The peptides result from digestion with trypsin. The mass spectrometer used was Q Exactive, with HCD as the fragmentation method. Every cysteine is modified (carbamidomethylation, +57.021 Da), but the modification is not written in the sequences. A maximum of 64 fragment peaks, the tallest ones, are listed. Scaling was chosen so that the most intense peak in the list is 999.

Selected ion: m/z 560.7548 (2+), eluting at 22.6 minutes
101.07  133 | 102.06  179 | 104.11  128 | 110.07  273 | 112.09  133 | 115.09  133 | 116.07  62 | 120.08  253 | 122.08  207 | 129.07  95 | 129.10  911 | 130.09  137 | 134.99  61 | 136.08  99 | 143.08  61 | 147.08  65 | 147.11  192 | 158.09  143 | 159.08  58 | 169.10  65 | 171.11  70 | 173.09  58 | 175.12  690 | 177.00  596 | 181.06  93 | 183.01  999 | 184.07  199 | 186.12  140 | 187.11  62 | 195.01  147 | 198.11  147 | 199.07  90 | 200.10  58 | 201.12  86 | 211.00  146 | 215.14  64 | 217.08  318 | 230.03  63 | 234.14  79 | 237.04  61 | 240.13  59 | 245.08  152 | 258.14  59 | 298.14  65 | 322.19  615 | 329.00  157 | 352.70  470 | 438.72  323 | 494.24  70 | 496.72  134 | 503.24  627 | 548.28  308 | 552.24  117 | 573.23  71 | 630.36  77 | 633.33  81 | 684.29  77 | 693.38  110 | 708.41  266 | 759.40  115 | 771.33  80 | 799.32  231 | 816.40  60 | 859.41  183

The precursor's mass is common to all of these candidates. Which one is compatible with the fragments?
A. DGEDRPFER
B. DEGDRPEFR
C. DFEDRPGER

(B)

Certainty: confident, 98%
Assigned peaks:
ion	m/z
y(1)	175.12
y(2)	322.19
y(4)	548.28
y(5)^2	352.70
y(7)^2	438.72
y(8)^2	503.24
b(2)	245.08
b(5)	573.23
b(7)	799.32
y(1)-17	158.09
y(7)-17	859.41
y(8)-18^2	494.24
a(2)	217.08
a(7)	771.33
p-17^2	552.24
immonium E	102.06
immonium R-17	112.09
immonium F	120.08